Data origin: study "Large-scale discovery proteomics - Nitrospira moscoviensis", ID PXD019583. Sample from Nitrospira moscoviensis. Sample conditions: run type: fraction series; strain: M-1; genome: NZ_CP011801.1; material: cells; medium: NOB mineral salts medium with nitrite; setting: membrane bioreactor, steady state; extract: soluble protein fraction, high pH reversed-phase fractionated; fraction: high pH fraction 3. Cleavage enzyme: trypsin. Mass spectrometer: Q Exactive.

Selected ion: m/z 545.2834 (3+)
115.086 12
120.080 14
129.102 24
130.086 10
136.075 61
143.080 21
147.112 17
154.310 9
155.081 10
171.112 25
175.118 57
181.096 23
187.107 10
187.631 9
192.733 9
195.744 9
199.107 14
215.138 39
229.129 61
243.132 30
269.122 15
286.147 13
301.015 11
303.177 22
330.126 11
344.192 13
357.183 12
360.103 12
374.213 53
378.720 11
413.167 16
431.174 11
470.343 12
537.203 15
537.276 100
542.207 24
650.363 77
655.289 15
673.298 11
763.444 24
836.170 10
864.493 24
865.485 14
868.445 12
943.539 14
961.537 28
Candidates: {"IEDDVTPTLLYAQR": "secure"}
Formula: C72H116N18O25; Error: -4.6 ppm; Share of listed intensity explained: 65%; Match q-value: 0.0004; Protein: EfeO-type cupredoxin-like domain-containing protein (NITMOv2_4044, A0A0K2GHJ8); Observed mass: 1632.828 Da; Stretches of unproven order: I1-E2, D3-T6
Assignments: 537.276 -> y4 | 650.363 -> y5 | 136.075 -> immonium Y | 175.118 -> y1 | 374.213 -> y3 | 215.138 -> a2 | 243.132 -> b2 | 961.537 -> y8 | 171.112 -> internal TP-CO | 763.444 -> y6 | 864.493 -> y7 | 181.096 -> internal TP-H2O | 303.177 -> y2 | 655.289 -> b6-H2O | 943.539 -> y8-H2O | 199.107 -> internal TP | 286.147 -> y2-NH3 | 357.183 -> y3-NH3 | 360.103 -> internal EDD | 673.298 -> b6 | 330.126 -> internal DDV | 431.174 -> internal DDVT